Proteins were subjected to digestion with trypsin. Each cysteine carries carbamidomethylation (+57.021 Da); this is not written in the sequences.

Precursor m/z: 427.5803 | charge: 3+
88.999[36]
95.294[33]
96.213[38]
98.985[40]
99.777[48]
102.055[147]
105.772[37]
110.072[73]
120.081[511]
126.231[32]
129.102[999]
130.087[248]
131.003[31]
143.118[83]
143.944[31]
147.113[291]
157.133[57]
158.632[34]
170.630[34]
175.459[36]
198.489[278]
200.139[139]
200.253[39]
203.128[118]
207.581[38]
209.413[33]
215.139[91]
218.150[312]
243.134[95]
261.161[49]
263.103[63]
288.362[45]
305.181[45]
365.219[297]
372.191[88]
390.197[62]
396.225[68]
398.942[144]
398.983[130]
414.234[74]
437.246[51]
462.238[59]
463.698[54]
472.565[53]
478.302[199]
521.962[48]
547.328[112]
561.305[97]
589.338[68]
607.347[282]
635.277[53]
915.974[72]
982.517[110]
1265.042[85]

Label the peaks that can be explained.
y(1) (147.113), y(2) (218.150), y(3) (365.219), y(4) (478.302), y(5) (607.347), y(8) (982.517), b(4) (414.234), b(5) (561.305), y(1)-H2O (129.102), y(1)-NH3 (130.087), y(2)-H2O (200.139), y(5)-H2O (589.338), b(4)-H2O (396.225), a(2) (143.118), IE-CO internal (215.139), IE internal (243.134), FI internal (261.161), DF internal (263.103), AKDF internal (462.238), immonium E (102.055), immonium F (120.081)

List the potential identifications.
1) VAKDFIELFAK (firm)